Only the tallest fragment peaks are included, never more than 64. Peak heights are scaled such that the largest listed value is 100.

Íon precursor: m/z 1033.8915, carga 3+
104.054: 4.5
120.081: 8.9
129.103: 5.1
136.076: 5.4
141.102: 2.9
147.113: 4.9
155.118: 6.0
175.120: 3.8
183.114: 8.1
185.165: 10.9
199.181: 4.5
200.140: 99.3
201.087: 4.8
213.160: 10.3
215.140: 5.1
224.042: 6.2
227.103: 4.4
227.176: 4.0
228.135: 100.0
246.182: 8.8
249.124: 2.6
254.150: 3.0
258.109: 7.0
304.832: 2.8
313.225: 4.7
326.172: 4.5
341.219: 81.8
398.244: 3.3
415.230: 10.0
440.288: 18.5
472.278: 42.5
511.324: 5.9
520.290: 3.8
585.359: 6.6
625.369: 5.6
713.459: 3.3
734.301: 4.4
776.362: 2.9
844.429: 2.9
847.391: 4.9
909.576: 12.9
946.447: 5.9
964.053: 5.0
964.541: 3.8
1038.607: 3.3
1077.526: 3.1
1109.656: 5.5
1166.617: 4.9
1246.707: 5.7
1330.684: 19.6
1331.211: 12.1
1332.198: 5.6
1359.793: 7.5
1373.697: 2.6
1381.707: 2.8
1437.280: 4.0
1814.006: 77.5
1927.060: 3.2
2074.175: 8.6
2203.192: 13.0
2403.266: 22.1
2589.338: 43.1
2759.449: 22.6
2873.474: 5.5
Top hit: NIIVAGEAEEFLPLEDLHAEPVKLPEVK, probability 0.99
Cleavages seen: 20 of 27
Protein: 2,3-dihydroxybenzoate-AMP ligase (dhbE, P40871)
Position in protein: 153-180
Observed mass: 3098.653 Da
Peak identities:
m/z 147.11: y1
m/z 246.18: y2
m/z 472.28: y4
m/z 585.36: y5
m/z 713.46: y6
m/z 909.58: y8
m/z 1038.61: y9
m/z 1109.66: y10
m/z 1246.71: y11
m/z 1359.79: y12
m/z 1814.01: y16
m/z 1927.06: y17
m/z 964.05: y17++
m/z 2074.18: y18
m/z 2203.19: y19
m/z 1166.62: y20++
m/z 2403.27: y21
m/z 2589.34: y23
m/z 1330.68: y24++
m/z 2759.45: y25
m/z 228.14: b2
m/z 341.22: b3
m/z 440.29: b4
m/z 511.32: b5
m/z 129.10: y1-H2O
m/z 200.14: a2
m/z 313.23: a3
m/z 185.17: internal IV-CO
m/z 199.18: internal II-CO
m/z 201.09: internal EA
m/z 213.16: internal IV
m/z 227.10: internal EP
m/z 227.18: internal II
m/z 258.11: internal AGE
m/z 326.17: internal EPV
m/z 120.08: imm(F)

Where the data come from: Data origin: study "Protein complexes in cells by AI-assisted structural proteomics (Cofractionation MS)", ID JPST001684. This one is from Bacillus subtilis subsp. subtilis str. 168. Recorded for this sample: strain: 168. Digestion: trypsin. Which instrument? Q Exactive.